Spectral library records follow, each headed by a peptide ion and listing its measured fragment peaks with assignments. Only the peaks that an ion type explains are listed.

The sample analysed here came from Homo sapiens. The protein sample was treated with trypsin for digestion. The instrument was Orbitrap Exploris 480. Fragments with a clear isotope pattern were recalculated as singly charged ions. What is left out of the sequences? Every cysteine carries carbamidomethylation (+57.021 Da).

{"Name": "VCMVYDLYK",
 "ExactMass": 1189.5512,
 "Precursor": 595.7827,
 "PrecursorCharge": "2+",
 "peaks": [[129.103, 467, "y1-H2O"], [136.076, 145, "immonium Y"], [147.114, 166, "y1"], [232.113, 157, "a2"], [260.107, 465, "b2"], [391.149, 131, "b3"], [701.357, 351, "y5"], [800.423, 461, "y6"], [931.464, 999, "y7"], [1091.493, 503, "y8"]]}
Certainty: high

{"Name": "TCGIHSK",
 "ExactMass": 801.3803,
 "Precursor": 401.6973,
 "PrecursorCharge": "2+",
 "peaks": [[84.081, 712, "immonium K-NH3"], [86.097, 808, "immonium L/I"], [110.072, 614, "immonium H"], [129.103, 695, "y1-H2O"], [130.087, 213, "y1-NH3"], [133.043, 302, "immonium C(cam)"], [147.114, 543, "y1"], [234.147, 606, "y2"], [319.109, 415, "b3"], [353.194, 243, "y3-H2O"], [371.206, 999, "y3"], [484.290, 591, "y4"]]}
Certainty: high